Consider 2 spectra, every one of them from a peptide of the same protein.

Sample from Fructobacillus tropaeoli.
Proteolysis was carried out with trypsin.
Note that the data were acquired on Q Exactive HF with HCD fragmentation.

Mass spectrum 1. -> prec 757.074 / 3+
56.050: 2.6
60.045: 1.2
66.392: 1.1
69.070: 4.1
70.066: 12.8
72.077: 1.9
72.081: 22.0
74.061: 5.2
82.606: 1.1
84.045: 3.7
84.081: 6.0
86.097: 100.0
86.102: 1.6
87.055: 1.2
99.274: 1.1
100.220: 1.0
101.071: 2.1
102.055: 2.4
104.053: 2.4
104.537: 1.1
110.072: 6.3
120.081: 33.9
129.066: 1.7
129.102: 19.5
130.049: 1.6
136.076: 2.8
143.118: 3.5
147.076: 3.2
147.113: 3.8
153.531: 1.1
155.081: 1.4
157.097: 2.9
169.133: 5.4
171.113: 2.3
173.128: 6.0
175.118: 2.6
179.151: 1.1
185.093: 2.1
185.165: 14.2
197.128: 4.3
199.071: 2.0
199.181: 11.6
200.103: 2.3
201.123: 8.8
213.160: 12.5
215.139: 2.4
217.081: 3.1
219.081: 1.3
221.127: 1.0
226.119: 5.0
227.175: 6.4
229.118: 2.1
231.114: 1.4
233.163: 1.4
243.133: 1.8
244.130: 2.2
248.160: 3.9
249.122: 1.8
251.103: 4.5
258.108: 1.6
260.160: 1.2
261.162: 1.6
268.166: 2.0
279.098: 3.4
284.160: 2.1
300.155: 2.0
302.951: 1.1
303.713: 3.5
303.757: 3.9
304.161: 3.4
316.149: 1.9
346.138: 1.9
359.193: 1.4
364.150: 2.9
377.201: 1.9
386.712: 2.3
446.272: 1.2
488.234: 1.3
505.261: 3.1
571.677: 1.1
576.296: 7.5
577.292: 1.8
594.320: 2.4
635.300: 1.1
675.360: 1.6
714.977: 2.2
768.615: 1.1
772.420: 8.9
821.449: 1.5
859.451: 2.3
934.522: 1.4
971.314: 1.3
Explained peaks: y1 +K = 147.11, y1²⁺ = 74.06, y2 +T = 248.16, y3 +E = 377.20, y4 +Q = 505.26, y5 +A = 576.30, y6 +V = 675.36, y7 +P = 772.42, y7²⁺ = 386.71, y8 +S = 859.45, b2 +IL = 227.18, b5 +TEH = 594.32, b7 +LN = 821.45, b8 +L = 934.52, y1-H2O = 129.10, y3-H2O = 359.19, y4-NH3 = 488.23, y4-H2O²⁺ = 244.13, a2 = 199.18, VA-CO internal = 143.12, SP-CO internal = 157.10, PV-CO internal = 169.13, VA internal = 171.11, IS-CO internal = 173.13, SP internal = 185.09, PV internal = 197.13, TD-H2O internal = 199.07, AQ internal = 200.10, IS internal = 201.12, LT internal = 215.14, TD internal = 217.08, FT-CO internal = 221.13, DI internal = 229.12, FT-H2O internal = 231.11, FT internal = 249.12, QE internal = 258.11, PVA internal = 268.17, SPV internal = 284.16, DIS internal = 316.15, FTD-H2O internal = 346.14, FTD internal = 364.15, imm(S) = 60.05, imm(P) = 70.07, imm(V) = 72.08, imm(E-H2O) = 84.05, imm(K-NH3) = 84.08, imm(L/I) = 86.10, imm(N) = 87.06, imm(Q) = 101.07, imm(E) = 102.06, imm(H) = 110.07, imm(F) = 120.08
Candidates:
- ILTEHLNLFTDISPVAQETK, very high, 99%

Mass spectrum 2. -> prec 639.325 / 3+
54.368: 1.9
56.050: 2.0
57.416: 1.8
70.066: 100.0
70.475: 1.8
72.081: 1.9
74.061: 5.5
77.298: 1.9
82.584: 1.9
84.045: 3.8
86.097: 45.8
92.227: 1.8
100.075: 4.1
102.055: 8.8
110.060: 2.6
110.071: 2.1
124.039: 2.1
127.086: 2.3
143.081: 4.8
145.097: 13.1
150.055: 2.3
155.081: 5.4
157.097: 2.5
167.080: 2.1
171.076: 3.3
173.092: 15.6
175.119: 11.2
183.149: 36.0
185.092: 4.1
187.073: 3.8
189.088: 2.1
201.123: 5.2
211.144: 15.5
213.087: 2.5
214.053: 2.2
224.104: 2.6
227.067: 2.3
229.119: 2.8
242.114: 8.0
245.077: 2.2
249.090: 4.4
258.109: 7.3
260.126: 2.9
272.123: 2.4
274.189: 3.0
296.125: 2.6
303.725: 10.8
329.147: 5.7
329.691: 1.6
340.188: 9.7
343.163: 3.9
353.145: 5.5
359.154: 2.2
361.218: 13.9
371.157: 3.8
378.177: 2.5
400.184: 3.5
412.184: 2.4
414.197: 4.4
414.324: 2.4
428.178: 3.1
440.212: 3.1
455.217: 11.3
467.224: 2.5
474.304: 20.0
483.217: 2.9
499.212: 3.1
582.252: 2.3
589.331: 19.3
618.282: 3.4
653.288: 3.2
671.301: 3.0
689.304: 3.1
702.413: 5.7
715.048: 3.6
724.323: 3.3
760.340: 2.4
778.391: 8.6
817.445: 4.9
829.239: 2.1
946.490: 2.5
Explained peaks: y1 +R = 175.12, y2 +V = 274.19, y3 +S = 361.22, y4 +L = 474.30, y5 +D = 589.33, y6 +L = 702.41, y7 +D = 817.45, y8 +E = 946.49, y15²⁺ = 778.39, b2 +AT = 173.09, b3 +S = 260.13, b7 = 618.28, b8 +A = 689.30, b9 +A = 760.34, b2-H2O = 155.08, b3-H2O = 242.11, b4-H2O = 343.16, b5-H2O = 414.20, b8-H2O = 671.30, a2 = 145.10, AA internal = 143.08, TS-H2O internal = 171.08, PI-CO internal = 183.15, AD internal = 187.07, TS internal = 189.09, LS internal = 201.12, PI internal = 211.14, ED-H2O internal = 227.07, DL internal = 229.12, ED internal = 245.08, AAD internal = 258.11, AADA internal = 329.15, PIE internal = 340.19, TAAD internal = 359.15, PIED internal = 455.22, imm(P) = 70.07, imm(V) = 72.08, imm(T) = 74.06, imm(E-H2O) = 84.05, imm(L/I) = 86.10, imm(E) = 102.06
Candidates:
- ATSTAADAAPIEDLDLSVR, very high, 99%

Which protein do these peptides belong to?
DNA-directed RNA polymerase subunit alpha (rpoA, A0A3F3H3N8).

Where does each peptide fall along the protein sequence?
ILTEHLNLFTDISPVAQETK (216-235), ATSTAADAAPIEDLDLSVR (243-261).

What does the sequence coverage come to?
They cover 39 of 314 residues (12%).